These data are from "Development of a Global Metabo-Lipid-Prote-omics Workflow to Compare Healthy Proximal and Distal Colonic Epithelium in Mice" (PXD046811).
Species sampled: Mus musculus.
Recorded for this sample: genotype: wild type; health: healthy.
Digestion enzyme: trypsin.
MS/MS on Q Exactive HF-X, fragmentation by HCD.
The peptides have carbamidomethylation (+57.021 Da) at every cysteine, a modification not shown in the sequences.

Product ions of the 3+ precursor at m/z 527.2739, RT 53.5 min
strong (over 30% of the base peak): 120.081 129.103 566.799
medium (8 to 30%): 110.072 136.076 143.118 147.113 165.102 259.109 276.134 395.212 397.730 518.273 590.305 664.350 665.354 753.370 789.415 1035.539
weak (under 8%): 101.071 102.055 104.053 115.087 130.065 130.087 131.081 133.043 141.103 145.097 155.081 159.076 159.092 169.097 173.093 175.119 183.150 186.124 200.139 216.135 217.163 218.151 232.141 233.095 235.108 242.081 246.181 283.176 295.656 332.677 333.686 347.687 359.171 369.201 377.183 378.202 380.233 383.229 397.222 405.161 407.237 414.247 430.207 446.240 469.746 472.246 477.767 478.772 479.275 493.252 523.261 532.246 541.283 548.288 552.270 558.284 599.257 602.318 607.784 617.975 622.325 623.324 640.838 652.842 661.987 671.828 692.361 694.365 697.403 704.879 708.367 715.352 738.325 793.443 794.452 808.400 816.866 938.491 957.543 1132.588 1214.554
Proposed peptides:
  FQTAPPGKYPNGFR (0.99)
Share of listed intensity explained: 52% | Bond coverage: 9 of 13 | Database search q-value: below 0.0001 | From protein: Mitochondrial carnitine/acylcarnitine carrier protein (Slc25a20, Q9Z2Z6) | Residues: 237-250 | Protein's organism: Mus musculus
Fragment ions: imm Q (101.071), imm F (120.081), imm Y (136.076), int(AP-28) (141.103), int(TA-28) (145.097), int(PG) (155.081), int(AP) (169.097), int(TA) (173.093), y(1) (175.119), int(GK) (186.124), b(2)-17 (259.109), b(2) (276.134), int(PGK) (283.176), y(5)(2+) (295.656), b(3)-18 (359.171), b(3) (377.183), int(PPGK) (380.233), b(4)-18 (430.207), int(PGKY) (446.240), y(8)(2+) (469.746), y(4) (493.252), y(9)(2+) (518.273), y(10)-17(2+) (558.284), y(10)(2+) (566.799), y(5) (590.305), y(11)(2+) (602.318), y(12)(2+) (652.842), y(6) (753.370), y(8) (938.491), y(9) (1035.539), y(10) (1132.588)